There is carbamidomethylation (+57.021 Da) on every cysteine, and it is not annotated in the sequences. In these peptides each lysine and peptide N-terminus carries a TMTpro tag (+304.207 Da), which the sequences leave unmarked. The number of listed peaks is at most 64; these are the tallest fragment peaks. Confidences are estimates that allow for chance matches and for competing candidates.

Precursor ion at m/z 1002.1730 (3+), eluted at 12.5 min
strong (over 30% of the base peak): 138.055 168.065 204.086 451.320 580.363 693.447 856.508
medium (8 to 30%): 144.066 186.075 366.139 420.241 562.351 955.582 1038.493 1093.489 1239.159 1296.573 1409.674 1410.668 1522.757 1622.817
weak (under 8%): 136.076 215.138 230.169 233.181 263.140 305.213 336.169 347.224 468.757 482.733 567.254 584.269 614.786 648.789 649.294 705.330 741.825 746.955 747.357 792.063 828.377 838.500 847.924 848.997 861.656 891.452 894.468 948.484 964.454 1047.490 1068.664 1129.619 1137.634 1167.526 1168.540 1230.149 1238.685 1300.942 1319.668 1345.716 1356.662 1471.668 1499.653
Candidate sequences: unknown

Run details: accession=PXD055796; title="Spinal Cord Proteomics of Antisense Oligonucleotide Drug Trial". In terms of species, the sample is from Homo sapiens. Experimental condition: run type: fraction series; material: spinal cord tissue; extract: high-pH reversed-phase peptide fraction; fraction: 49. The digestion used trypsin. Note that the data were acquired on Orbitrap Astral with HCD fragmentation.